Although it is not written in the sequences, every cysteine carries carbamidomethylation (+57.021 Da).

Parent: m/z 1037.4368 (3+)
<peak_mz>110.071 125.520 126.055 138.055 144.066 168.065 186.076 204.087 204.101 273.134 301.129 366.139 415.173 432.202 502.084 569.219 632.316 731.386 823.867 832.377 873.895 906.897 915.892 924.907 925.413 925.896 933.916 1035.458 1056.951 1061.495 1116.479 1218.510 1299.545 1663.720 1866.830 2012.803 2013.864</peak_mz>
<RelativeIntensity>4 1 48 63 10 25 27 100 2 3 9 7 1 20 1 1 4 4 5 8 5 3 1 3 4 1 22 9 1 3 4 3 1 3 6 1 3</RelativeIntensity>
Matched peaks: y3 at 432.202, y5 at 632.316, y6 at 731.386, y9 at 1061.495, b2 at 301.129, y3-NH3 at 415.173, a2 at 273.134, oxonium HexNAc fragment at 138.055, oxonium HexNAc fragment at 144.066, oxonium HexNAc-2H2O at 168.065, oxonium HexNAc-H2O at 186.076, oxonium HexNAc at 204.087, oxonium HexHexNAc at 366.139, Y0++ at 832.377, Y1++ at 933.916, Y2++ at 1035.458, Y1 at 1866.830, Imm-H at 110.071
Best candidate: HYTNSSQDVTVPCR plus an N-glycan near 1445 Da; its composition is open, taking the precursor as the M+2 isotope peak
Chance of being right: 0.90
Other possibilities: none

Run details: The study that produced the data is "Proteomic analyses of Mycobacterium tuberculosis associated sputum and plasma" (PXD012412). Species listed for the study: Mycobacterium tuberculosis and Homo sapiens. Conditions of this sample: extract: FASP tryptic digest. The sample was digested using trypsin. Spectra were acquired by HCD fragmentation; the instrument was Q Exactive.